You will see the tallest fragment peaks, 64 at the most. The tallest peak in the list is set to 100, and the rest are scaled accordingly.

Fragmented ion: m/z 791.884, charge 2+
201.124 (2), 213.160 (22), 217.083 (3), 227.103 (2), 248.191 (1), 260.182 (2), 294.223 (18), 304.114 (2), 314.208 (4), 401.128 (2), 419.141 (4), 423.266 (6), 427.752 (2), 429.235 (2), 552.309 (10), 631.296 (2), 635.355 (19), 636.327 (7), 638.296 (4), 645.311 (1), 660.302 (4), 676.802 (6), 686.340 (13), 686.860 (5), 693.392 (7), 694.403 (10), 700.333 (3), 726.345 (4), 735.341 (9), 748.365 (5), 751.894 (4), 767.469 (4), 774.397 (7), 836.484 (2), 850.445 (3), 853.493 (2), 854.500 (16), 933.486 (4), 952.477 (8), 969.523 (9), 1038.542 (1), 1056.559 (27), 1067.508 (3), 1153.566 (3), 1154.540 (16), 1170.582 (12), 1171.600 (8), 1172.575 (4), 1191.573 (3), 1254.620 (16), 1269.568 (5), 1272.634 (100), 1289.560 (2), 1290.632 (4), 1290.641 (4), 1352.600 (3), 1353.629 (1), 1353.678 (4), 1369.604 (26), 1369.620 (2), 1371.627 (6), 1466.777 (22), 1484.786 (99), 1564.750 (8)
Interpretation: IVTDSDSK[Label:2H(4)]T[Phospho]EELR[Label:13C(6)]
P(correct): 98%
Other possibilities: none close
Mods: a SILAC label on K8, phosphorylation on T9 and a heavy SILAC label on R13 | Formula: C55[13C]6H102[2H]4N17O29P | Backbone bonds with an ion: 10 of 12 | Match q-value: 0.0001 | Protein's organism: Homo sapiens | Precursor neutral mass: 1581.753 Da | Stretches of unproven order: S7-K8, L12-R13
Annotated peaks: 201.124: int. VT; 213.160: b2; 217.083: int. TD; 294.223: y2; 304.114: int. TDS; 314.208: b3; 419.141: int. TDSD; 423.266: y3; 427.752: y7-98^2; 429.235: b4; 552.309: y4; 631.296: b6; 635.355: y5-98; 676.802: y11-18^2; 726.345: y12-18^2; 735.341: y12^2; 767.469: y6-98; 850.445: b8; 854.500: y7-98; 933.486: b9-98; 952.477: y7; 969.523: y8-98; 1056.559: y9-98; 1067.508: y8; 1154.540: y9; 1171.600: y10-98; 1191.573: b11-98; 1269.568: y10; 1272.634: y11-98; 1289.560: b11; 1352.600: y11-18

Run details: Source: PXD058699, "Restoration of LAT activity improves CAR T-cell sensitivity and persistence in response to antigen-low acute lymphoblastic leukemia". Material from Homo sapiens was analysed. Digestion protease: trypsin. MS/MS acquired on Q Exactive HF-X. The software merged each recognised isotope cluster into one peak at charge 1.